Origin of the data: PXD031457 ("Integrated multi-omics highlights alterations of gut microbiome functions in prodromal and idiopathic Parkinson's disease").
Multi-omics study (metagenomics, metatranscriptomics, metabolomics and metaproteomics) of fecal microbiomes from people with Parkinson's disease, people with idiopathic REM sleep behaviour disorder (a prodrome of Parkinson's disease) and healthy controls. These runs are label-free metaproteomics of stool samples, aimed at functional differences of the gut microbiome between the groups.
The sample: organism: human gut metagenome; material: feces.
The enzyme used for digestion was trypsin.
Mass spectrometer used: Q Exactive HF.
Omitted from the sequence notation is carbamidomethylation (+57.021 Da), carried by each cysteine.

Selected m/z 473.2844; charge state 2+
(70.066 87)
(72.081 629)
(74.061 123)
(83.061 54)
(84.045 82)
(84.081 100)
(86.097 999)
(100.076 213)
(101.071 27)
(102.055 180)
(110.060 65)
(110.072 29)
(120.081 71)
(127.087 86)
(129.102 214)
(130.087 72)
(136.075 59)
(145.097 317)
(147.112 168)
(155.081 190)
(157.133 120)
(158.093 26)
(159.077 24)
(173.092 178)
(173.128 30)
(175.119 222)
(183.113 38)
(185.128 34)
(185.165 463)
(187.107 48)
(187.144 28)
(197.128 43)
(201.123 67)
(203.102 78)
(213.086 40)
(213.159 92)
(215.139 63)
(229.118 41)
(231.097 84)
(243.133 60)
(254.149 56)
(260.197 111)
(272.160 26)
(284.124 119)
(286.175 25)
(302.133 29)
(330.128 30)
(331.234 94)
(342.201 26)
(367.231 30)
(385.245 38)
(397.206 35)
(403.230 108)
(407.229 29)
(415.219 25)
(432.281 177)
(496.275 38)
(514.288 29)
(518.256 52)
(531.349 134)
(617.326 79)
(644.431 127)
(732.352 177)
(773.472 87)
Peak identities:
72.08: imm. V
74.06: imm. T
84.05: imm. E-H2O
84.08: imm. K-NH3
86.10: imm. L/I
102.06: imm. E
129.10: y1-H2O
130.09: y1-NH3
145.10: a2
147.11: y1
155.08: b2-H2O
157.13: AL-CO internal
173.09: b2
173.13: VT-CO internal
183.11: VT-H2O internal
185.13: AL internal
185.17: LV-CO internal
201.12: VT internal
203.10: TE-CO internal
213.09: TE-H2O internal
213.16: LV internal
215.14: EL-CO internal
231.10: TE internal
243.13: EL internal
254.15: VTA-H2O internal
260.20: y2
272.16: VTA internal
284.12: b3-H2O
286.18: TAL internal
302.13: b3
331.23: y3
342.20: ELV internal
385.25: LVTA internal
397.21: b4-H2O
415.22: b4
432.28: y4
496.28: b5-H2O
514.29: b5
531.35: y5
644.43: y6
773.47: y7
Potential peptides: {"ATELVTALK": "near certain"}
Mods: none
Molecular formula: C42H76N10O14
Intensity explained: 77%
Backbone bonds with an ion: 7 of 8
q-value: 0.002
Neutral mass: 944.554 Da
Order not fixed by the main ion series: A1-T2